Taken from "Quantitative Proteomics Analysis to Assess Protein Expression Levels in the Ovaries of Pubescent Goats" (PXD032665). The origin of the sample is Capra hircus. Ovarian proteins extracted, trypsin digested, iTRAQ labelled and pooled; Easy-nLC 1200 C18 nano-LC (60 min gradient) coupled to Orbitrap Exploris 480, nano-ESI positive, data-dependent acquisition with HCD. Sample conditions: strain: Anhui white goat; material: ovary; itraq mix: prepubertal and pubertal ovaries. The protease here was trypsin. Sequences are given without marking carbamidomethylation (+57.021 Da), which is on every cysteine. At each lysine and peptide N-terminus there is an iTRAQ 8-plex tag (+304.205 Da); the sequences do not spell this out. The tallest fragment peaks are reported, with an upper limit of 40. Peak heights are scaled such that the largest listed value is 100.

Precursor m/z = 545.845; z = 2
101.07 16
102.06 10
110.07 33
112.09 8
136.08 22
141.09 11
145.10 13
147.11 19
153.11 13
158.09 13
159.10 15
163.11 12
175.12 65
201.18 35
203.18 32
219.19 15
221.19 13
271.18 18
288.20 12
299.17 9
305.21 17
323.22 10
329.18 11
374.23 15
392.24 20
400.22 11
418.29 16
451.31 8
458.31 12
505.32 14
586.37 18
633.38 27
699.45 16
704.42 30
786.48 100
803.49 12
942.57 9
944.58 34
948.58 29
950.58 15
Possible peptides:
- SIQAVLR (firm)
Theoretical neutral mass: 1089.6813 Da
Explained intensity: 38%
Bond coverage: 6 of 6
Observed mass: 1089.675 Da
Stretches of unproven order: none
Assignments: y(1) at 175.12, b(4) at 704.42, b(3) at 633.38, b(1) at 392.24, y(5) at 586.37, y(2)-NH3 at 271.18, intact tag at 305.21, immonium Q at 101.07, y(6) at 699.45, b(2) at 505.32, y(1)-NH3 at 158.09, y(2) at 288.20, b(5) at 803.49, y(4) at 458.31, internal-QAV at 299.17, immonium R-NH3 at 112.09